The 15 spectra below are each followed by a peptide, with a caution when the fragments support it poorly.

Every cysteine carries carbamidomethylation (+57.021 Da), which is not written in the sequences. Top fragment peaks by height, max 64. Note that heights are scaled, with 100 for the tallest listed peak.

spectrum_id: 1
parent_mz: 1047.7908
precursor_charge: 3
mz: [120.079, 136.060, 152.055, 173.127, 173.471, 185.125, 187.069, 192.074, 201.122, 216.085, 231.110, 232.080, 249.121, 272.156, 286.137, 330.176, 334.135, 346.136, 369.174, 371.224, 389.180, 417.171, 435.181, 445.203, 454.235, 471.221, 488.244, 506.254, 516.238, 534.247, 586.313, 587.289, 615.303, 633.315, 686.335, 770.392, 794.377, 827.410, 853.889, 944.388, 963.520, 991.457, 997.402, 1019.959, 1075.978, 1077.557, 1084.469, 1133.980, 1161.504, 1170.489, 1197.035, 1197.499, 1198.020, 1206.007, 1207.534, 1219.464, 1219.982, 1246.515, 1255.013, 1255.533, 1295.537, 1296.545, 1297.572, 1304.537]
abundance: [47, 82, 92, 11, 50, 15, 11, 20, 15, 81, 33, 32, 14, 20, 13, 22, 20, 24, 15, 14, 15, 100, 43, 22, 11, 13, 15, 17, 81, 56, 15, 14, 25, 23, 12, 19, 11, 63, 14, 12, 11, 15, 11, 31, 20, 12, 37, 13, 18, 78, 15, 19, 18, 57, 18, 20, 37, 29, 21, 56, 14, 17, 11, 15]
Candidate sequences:
- ADFTVVAGDEGSSTTGGSS(ph)EENK(+8)GPSGSAVSR(+10), probability 45%
- ADFTVVAGDEGSSTTGGS(ph)SEENK(+8)GPSGSAVSR(+10), probability 30%
- ADFTVVAGDEGSSTT(ph)GGSSEENK(+8)GPSGSAVSR(+10), probability 10%
Ions assigned for the first candidate: 120.08 -> immonium F, 173.13 -> internal TV-CO, 185.13 -> y1, 187.07 -> b2, 201.12 -> internal TV, 231.11 -> internal FT-H2O, 249.12 -> internal FT, 272.16 -> y2, 334.14 -> b3, 371.22 -> y3, 417.17 -> b4-H2O, 435.18 -> b4, 506.25 -> a5, 516.24 -> b5-H2O, 534.25 -> b5, 586.31 -> y6, 615.30 -> b6-H2O, 633.32 -> b6, 686.34 -> b7-H2O, 770.39 -> y8, 827.41 -> y9, 853.89 -> y18-H3PO4^2, 944.39 -> y19-H2O^2, 963.52 -> y10, 991.46 -> y21-H3PO4^2, 1019.96 -> y22-H3PO4^2, 1077.56 -> y11, 1084.47 -> y23-H3PO4^2, 1170.49 -> y25-H3PO4^2, 1206.01 -> y26-H3PO4^2, 1246.52 -> y26-NH3^2, 1255.01 -> y26^2, 1255.53 -> y27-H3PO4^2, 1295.54 -> y27-H2O^2, 1304.54 -> y27^2

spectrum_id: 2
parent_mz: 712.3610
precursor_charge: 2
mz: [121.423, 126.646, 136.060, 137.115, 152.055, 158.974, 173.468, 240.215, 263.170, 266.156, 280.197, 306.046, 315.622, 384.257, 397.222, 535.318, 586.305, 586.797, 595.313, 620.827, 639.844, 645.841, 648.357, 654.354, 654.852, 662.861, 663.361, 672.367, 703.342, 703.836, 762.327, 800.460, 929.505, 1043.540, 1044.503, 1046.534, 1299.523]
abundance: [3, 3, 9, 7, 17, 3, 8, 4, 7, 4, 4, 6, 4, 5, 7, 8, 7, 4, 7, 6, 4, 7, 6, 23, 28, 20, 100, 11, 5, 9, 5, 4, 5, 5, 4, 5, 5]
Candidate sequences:
- IR(+10)SS(ph)VEK(+8)ENQK(+8), probability 50%
- IR(+10)S(ph)SVEK(+8)ENQK(+8), probability 45%
Ions assigned for the first candidate: 137.12 -> y1-H2O, 263.17 -> b2-NH3, 266.16 -> y2-NH3, 280.20 -> b2, 397.22 -> y3, 535.32 -> b5-H3PO4, 586.31 -> b10-H3PO4^2, 586.80 -> b10-H3PO4^2 13C, 663.36 -> precursor-H3PO4^2, 703.34 -> precursor-H2O^2, 703.84 -> precursor-NH3^2, 762.33 -> b6, 800.46 -> b7-H3PO4, 929.51 -> b8-H3PO4, 1043.54 -> b9-H3PO4, 1046.53 -> y9-H3PO4

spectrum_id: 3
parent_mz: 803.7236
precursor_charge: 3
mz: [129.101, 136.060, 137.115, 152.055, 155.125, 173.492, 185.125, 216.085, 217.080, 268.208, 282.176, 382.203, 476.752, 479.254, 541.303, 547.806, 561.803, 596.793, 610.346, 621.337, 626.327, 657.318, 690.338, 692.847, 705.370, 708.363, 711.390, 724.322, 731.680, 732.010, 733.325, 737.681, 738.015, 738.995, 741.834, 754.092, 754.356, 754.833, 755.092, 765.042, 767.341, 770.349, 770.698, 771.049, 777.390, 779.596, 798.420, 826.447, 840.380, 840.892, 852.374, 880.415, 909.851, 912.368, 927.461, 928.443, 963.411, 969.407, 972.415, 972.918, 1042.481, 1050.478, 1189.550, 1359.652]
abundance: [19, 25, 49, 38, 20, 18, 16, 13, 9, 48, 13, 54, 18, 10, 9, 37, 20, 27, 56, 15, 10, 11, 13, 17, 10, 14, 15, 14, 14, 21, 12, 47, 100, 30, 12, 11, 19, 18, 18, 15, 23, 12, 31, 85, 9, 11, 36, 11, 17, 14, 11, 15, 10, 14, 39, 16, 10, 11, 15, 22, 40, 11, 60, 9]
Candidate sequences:
- R(+10)TNPPGGK(+8)GS(ph)GIFDESTPVQTR(+10), probability 99%
Mods: a heavy SILAC label on R1, a heavy SILAC label on K8, phosphorylation on S10 and a heavy SILAC label on R22; Chemical formula: C79[13C]18H158N21[15N]10O37P; Calculated mass: 2408.1480 Da; Error: +0.4 ppm
Ions assigned: 185.13 -> y1, 382.20 -> b3, 476.75 -> b10-H3PO4^2, 479.25 -> b4, 561.80 -> b12-H3PO4^2, 610.35 -> y5, 690.34 -> b7, 692.85 -> b14-H3PO4^2, 711.39 -> y6, 733.33 -> b14-NH3^2, 741.83 -> b14^2, 754.83 -> y13-H2O^2, 771.05 -> precursor-H3PO4^3, 798.42 -> y7, 826.45 -> b8, 927.46 -> y8, 1042.48 -> y9, 1050.48 -> b10, 1189.55 -> y10, 1359.65 -> y12

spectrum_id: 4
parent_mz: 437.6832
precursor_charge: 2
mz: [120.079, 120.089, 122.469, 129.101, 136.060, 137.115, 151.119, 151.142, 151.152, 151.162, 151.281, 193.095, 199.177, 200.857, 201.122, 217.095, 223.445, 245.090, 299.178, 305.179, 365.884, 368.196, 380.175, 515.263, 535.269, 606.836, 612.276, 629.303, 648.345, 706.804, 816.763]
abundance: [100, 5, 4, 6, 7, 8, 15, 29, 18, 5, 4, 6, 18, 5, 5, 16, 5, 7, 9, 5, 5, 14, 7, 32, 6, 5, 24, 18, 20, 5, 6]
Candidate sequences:
- FNFS(ph)GSK(+8), probability 90%
- FNFSGS(ph)K(+8), probability 10%
Mods: phosphorylation on S4 and a heavy SILAC label on K7; Chemical formula: C30[13C]6H52N7[15N]2O14P; Calculated mass: 873.3513 Da; Error: +0.6 ppm
Ions assigned for the first candidate: 120.08 -> immonium F, 137.12 -> y1-H2O, 245.09 -> b2-NH3, 299.18 -> y3, 368.20 -> y4-H3PO4, 515.26 -> y5-H3PO4, 629.30 -> y6-H3PO4

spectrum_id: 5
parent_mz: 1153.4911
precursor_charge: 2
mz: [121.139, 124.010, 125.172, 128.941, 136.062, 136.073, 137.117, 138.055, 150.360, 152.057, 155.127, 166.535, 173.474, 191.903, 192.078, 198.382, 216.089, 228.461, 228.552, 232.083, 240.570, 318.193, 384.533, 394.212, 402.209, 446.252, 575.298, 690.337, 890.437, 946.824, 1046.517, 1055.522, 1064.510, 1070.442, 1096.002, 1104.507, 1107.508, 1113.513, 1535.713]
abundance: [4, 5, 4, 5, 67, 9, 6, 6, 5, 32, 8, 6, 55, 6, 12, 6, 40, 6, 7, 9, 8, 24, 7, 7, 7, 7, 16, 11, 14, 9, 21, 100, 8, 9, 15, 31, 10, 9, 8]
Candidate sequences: no peptide assigned

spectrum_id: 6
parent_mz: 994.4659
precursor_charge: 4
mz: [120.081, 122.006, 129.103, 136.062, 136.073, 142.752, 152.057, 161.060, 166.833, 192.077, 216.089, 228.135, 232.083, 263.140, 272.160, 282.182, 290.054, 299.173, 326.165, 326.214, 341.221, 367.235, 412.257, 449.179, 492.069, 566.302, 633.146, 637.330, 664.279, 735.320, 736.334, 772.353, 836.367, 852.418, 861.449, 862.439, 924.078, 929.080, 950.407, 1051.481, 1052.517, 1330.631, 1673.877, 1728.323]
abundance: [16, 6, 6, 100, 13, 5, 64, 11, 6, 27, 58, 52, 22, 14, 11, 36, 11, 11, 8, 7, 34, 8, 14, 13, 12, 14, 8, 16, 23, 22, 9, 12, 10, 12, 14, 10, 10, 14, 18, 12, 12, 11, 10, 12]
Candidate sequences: no confident match

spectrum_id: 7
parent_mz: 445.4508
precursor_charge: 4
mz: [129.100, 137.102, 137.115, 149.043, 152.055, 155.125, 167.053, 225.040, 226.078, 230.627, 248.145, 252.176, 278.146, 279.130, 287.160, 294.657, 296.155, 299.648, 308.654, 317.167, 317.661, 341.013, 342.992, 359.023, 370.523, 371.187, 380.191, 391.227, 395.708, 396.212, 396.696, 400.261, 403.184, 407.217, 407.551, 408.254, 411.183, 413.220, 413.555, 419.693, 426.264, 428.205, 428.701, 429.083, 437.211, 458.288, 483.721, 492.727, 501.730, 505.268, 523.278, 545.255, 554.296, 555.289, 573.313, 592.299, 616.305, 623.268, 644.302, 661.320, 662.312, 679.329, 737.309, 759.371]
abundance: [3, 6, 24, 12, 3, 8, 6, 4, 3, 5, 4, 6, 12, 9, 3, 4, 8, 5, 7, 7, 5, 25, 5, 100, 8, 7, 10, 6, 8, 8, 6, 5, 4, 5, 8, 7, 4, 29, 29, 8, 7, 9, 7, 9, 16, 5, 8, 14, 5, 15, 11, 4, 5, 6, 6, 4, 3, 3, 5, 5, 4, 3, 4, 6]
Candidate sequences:
- ER(+10)LNS(ph)SENGEDR(+10)HK(+8), probability 65%
- ER(+10)LNSS(ph)ENGEDR(+10)HK(+8), probability 30%
Ions assigned for the first candidate: 137.12 -> y1-H2O, 155.13 -> y1, 278.15 -> b2-H2O, 279.13 -> b2-NH3, 287.16 -> y4^2, 296.16 -> b2, 371.19 -> y6-H2O^2, 380.19 -> y6^2, 391.23 -> b3-H2O, 411.18 -> internal EDR(+10), 428.21 -> y7-H2O^2, 428.70 -> y7-NH3^2, 437.21 -> y7^2, 458.29 -> y3, 492.73 -> y8-H2O^2, 501.73 -> y8^2, 505.27 -> b4-H2O, 523.28 -> b4, 573.31 -> y4, 592.30 -> b5-H3PO4, 679.33 -> b6-H3PO4, 759.37 -> y6

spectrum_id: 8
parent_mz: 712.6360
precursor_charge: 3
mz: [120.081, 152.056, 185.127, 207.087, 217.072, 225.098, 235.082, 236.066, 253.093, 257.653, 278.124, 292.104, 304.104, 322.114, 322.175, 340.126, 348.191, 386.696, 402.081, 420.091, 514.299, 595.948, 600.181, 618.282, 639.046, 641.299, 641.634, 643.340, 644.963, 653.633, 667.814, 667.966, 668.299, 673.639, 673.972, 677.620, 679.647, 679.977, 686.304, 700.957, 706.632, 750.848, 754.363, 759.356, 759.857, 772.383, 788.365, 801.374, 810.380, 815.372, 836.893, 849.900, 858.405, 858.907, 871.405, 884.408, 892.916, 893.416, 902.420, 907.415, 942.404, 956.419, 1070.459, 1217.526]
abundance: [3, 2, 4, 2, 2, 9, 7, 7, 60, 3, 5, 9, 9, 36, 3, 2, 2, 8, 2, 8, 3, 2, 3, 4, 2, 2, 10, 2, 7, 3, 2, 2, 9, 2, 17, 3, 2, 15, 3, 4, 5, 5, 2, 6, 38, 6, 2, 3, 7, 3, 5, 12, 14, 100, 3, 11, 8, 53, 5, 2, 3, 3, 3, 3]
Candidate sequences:
- DHS(ph)PTPSVFNSDEER(+10)YR(+10), probability 99%
Mods: phosphorylation on S3, a heavy SILAC label on R15 and a heavy SILAC label on R17; Chemical formula: C74[13C]12H127N18[15N]8O35P; Calculated mass: 2134.8860 Da; Error: +0.1 ppm
Ions assigned: 120.08 -> immonium F, 185.13 -> y1, 225.10 -> a2, 235.08 -> b2-H2O, 253.09 -> b2, 257.65 -> y3^2, 322.11 -> b3-H3PO4, 322.18 -> y4^2, 348.19 -> y2, 386.70 -> y5^2, 402.08 -> b3-H2O, 420.09 -> b3, 514.30 -> y3, 600.18 -> b5-H2O, 618.28 -> y9^2, 643.34 -> y4, 667.81 -> y10^2, 679.98 -> precursor-H3PO4^3, 706.63 -> precursor-H2O^3, 750.85 -> y12-H2O^2, 759.86 -> y12^2, 772.38 -> y5, 801.37 -> y13-H2O^2, 810.38 -> y13^2, 849.90 -> y14-H2O^2, 858.91 -> y14^2, 893.42 -> y15-H3PO4^2, 942.40 -> y15^2

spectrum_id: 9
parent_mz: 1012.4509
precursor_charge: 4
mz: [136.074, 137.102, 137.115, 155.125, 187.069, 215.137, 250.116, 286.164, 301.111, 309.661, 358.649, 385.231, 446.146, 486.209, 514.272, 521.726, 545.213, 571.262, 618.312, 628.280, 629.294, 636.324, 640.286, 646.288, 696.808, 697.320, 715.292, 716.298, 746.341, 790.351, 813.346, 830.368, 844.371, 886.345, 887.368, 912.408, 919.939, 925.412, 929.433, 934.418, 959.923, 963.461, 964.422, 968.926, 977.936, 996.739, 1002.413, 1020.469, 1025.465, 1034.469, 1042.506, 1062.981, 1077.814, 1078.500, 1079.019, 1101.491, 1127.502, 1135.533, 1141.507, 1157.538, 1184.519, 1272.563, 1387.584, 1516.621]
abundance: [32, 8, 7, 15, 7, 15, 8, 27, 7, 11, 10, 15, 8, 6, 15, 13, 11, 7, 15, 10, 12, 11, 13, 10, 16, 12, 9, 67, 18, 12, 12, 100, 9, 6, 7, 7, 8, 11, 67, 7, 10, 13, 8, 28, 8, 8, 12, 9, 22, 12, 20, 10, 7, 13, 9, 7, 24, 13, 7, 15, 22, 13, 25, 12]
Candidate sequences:
- R(+10)R(+10)TS(ph)DPSAAVNHVSSTTSLGENYEDDDLVNSDEVMK(+8), probability 60%
- R(+10)R(+10)TSDPS(ph)AAVNHVSSTTSLGENYEDDDLVNSDEVMK(+8), probability 20%
- R(+10)R(+10)T(ph)SDPSAAVNHVSSTTSLGENYEDDDLVNSDEVMK(+8), probability 15%
Ions assigned for the first candidate: 136.07 -> immonium Y, 137.12 -> y1-H2O, 155.13 -> y1, 187.07 -> internal GE, 286.16 -> y2, 301.11 -> internal GEN, 309.66 -> b5-H3PO4^2, 358.65 -> b5^2, 385.23 -> y3, 446.15 -> internal NSDE, 486.21 -> b8^2, 514.27 -> y4, 521.73 -> b9^2, 571.26 -> b10^2, 618.31 -> b5-H3PO4, 628.28 -> b11^2, 629.29 -> y5, 696.81 -> b12^2, 697.32 -> b12^2 13C, 716.30 -> b5, 746.34 -> b13^2, 813.35 -> b6, 830.37 -> y7, 844.37 -> b23^3, 887.37 -> b24^3, 912.41 -> y8-NH3, 925.41 -> b17-H2O^2, 929.43 -> y8, 934.42 -> b17^2, 968.93 -> b18-H2O^2, 977.94 -> b18^2, 1002.41 -> b27^3, 1034.47 -> b19^2, 1042.51 -> y9, 1062.98 -> b20^2, 1078.50 -> b21-H3PO4^2, 1079.02 -> b21-H3PO4^2 13C, 1127.50 -> b21^2, 1135.53 -> b22-H3PO4^2, 1141.51 -> b10, 1157.54 -> y10, 1184.52 -> b22^2, 1272.56 -> y11, 1387.58 -> y12, 1516.62 -> y13

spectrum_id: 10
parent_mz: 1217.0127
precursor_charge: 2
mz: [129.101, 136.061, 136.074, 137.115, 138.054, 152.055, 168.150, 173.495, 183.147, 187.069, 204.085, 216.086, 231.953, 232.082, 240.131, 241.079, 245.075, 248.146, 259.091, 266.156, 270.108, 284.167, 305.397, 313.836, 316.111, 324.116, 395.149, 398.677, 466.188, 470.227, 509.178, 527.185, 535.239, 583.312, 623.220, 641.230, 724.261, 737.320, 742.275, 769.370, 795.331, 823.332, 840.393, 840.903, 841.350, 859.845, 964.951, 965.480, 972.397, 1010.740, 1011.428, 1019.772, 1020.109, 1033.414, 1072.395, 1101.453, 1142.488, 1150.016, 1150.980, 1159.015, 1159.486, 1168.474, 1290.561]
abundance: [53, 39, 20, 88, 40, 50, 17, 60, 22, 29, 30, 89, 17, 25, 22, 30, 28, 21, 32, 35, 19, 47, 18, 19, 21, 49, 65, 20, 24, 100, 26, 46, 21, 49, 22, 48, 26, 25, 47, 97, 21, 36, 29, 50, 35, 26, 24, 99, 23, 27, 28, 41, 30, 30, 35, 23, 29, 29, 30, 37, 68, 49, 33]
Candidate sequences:
- EMEHNTVCAAGTS(ph)PVGEIGEEK(+8), probability 95%
Mods: phosphorylation on S13 and a heavy SILAC label on K22; Chemical formula: C89[13C]6H154N25[15N]2O41PS2; Calculated mass: 2432.0117 Da; Error: -0.3 ppm
Ions assigned: 137.12 -> y1-H2O, 266.16 -> y2-H2O, 284.17 -> y2, 316.11 -> internal GEE, 470.23 -> y4, 509.18 -> b4-H2O, 527.19 -> b4, 583.31 -> y5, 623.22 -> b5-H2O, 641.23 -> b5, 724.26 -> b6-H2O, 742.28 -> b6, 769.37 -> y7, 823.33 -> b7-H2O, 841.35 -> b7, 965.48 -> y9, 1072.40 -> b9, 1290.56 -> y12

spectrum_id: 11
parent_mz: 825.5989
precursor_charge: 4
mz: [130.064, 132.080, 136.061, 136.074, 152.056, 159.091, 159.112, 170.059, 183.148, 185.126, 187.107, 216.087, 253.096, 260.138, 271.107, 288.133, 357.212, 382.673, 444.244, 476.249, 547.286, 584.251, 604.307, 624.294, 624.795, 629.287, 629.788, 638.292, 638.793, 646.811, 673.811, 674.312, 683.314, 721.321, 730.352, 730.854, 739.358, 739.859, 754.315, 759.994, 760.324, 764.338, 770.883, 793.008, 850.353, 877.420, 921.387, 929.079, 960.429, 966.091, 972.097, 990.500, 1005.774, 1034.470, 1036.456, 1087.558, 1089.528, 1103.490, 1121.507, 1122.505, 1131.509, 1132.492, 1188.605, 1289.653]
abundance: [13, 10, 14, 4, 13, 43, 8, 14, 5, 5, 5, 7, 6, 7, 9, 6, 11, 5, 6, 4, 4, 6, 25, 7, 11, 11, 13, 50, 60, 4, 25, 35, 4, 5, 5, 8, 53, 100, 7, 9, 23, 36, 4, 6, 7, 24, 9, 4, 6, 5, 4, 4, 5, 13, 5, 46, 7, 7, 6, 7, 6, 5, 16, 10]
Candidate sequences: no peptide assigned

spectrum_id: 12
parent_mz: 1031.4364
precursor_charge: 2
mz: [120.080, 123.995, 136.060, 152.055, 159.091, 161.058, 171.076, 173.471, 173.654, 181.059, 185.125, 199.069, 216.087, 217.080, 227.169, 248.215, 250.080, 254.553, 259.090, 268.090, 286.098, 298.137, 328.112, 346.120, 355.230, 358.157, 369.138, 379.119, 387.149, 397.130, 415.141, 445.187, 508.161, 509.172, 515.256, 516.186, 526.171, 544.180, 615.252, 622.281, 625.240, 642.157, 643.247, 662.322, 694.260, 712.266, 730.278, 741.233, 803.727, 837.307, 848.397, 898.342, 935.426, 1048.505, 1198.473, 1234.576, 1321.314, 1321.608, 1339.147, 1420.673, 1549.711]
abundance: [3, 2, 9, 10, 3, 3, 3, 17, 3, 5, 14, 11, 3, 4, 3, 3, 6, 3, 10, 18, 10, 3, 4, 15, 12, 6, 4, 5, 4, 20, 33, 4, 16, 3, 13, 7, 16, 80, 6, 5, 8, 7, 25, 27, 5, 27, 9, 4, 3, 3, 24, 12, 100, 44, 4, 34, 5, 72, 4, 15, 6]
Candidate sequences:
- (ac)-SSS(ph)EEVSWISWFCGLR(+10), probability 55%
- (ac)-S(ph)SSEEVSWISWFCGLR(+10), probability 25%
- (ac)-SS(ph)SEEVSWISWFCGLR(+10), probability 20%
Ions assigned for the first candidate: 120.08 -> immonium F, 159.09 -> immonium W, 185.13 -> y1, 199.07 -> b2-H2O, 217.08 -> b2, 259.09 -> internal EE, 286.10 -> b3-H3PO4, 355.23 -> y3, 358.16 -> internal EEV, 415.14 -> b4-H3PO4, 445.19 -> internal EEVS, 515.26 -> y4, 544.18 -> b5-H3PO4, 642.16 -> b5, 643.25 -> b6-H3PO4, 662.32 -> y5, 730.28 -> b7-H3PO4, 741.23 -> b6, 848.40 -> y6, 935.43 -> y7, 1048.51 -> y8, 1234.58 -> y9, 1321.61 -> y10, 1420.67 -> y11, 1549.71 -> y12

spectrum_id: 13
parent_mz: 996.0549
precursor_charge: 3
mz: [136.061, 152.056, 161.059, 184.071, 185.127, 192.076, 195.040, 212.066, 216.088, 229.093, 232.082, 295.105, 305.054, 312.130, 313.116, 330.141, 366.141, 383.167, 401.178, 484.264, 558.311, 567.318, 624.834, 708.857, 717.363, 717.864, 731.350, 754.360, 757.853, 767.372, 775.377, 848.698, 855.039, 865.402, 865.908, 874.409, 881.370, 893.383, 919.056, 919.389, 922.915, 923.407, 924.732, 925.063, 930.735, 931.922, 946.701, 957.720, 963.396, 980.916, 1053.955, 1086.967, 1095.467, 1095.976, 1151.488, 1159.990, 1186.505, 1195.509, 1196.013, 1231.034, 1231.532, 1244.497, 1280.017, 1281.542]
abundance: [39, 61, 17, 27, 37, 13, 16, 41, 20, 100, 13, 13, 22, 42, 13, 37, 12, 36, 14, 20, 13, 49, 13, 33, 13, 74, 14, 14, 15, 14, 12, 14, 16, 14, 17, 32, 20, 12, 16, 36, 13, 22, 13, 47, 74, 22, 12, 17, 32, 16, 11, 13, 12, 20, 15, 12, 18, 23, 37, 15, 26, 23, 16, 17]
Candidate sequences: unassigned

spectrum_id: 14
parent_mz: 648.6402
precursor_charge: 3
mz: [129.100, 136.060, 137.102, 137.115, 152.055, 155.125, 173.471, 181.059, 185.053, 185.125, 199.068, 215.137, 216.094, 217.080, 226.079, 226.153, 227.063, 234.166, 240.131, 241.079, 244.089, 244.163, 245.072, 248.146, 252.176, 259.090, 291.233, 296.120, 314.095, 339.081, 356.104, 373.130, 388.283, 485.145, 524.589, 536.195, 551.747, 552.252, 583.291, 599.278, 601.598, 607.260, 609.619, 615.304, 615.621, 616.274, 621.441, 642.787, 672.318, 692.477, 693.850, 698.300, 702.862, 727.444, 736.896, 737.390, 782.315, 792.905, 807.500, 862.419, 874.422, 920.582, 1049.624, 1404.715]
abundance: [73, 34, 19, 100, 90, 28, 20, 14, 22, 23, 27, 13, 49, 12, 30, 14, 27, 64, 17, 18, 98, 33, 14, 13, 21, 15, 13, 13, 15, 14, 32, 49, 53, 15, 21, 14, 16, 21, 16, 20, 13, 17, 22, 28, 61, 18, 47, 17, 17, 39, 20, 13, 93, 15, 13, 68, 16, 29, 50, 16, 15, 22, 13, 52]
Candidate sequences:
- NEEPS(ph)EEEIDAPK(+8)PK(+8)K(+8), probability 99%
Mods: phosphorylation on S5, a heavy SILAC label on K13, a heavy SILAC label on K15 and a heavy SILAC label on K16; Chemical formula: C60[13C]18H127N14[15N]6O34P; Calculated mass: 1942.8987 Da; Error: +0.0 ppm
Ions assigned: 137.12 -> y1-H2O, 155.13 -> y1, 216.09 -> a2, 226.08 -> b2-H2O, 227.06 -> b2-NH3, 244.09 -> b2, 291.23 -> y2, 356.10 -> b3-NH3, 373.13 -> b3, 388.28 -> y3, 524.59 -> y13^3, 621.44 -> y5, 692.48 -> y6, 737.39 -> y13-H3PO4^2, 807.50 -> y7, 920.58 -> y8, 1049.62 -> y9

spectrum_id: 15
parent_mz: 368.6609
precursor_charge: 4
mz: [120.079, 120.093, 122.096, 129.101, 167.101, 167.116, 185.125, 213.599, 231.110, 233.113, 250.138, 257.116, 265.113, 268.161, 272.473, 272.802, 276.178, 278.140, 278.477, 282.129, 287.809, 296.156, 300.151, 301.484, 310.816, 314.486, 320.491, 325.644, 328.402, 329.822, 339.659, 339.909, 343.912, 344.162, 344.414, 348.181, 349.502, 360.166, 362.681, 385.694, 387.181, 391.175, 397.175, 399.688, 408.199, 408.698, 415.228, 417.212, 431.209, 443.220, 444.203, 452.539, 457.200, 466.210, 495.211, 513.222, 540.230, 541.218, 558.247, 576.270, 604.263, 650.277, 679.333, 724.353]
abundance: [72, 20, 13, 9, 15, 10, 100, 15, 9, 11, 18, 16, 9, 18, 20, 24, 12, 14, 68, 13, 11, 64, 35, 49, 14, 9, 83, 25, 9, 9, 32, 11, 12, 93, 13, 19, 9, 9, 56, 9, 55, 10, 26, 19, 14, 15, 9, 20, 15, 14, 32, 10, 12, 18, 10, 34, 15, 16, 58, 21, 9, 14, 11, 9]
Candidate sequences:
- R(+10)EFDR(+10)HS(ph)GSDR(+10), probability 90%
- R(+10)EFDR(+10)HSGS(ph)DR(+10), probability 5%
Mods: a heavy SILAC label on R1, a heavy SILAC label on R5, phosphorylation on S7 and a heavy SILAC label on R11; Chemical formula: C36[13C]18H85N10[15N]12O23P; Calculated mass: 1470.6144 Da; Error: +0.1 ppm
Ions assigned for the first candidate: 120.08 -> immonium F, 167.12 -> y1-H2O, 185.13 -> y1, 213.60 -> b3-NH3^2, 257.12 -> y5-H3PO4^2, 268.16 -> a2, 287.81 -> b6^3, 296.16 -> b2, 300.15 -> y2, 325.64 -> y6-H3PO4^2, 344.16 -> precursor-H3PO4^4, 344.41 -> precursor-H3PO4^4 13C, 362.68 -> b5^2, 387.18 -> y3, 408.70 -> y7-H3PO4^2, 415.23 -> a3, 431.21 -> b6^2, 443.22 -> b3, 444.20 -> y4, 466.21 -> y8-H3PO4^2, 513.22 -> y5-H3PO4, 541.22 -> b4-NH3, 558.25 -> b4, 604.26 -> y10-H3PO4^2, 650.28 -> y6-H3PO4, 724.35 -> b5

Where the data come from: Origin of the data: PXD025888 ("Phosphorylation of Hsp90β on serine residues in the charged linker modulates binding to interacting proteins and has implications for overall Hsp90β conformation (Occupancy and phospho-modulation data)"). Sample origin: Homo sapiens. Human Hsp90β phosphorylation at two linker serines was measured in cultured cell lines by targeted mass spectrometry, and compared across stresses, drugs and cellular compartments. Wild type and a non-phosphorylatable double alanine mutant were also compared for interacting proteins. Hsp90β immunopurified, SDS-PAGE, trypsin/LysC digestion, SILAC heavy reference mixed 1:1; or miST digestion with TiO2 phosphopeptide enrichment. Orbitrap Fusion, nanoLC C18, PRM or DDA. Spectrometer: Orbitrap Fusion.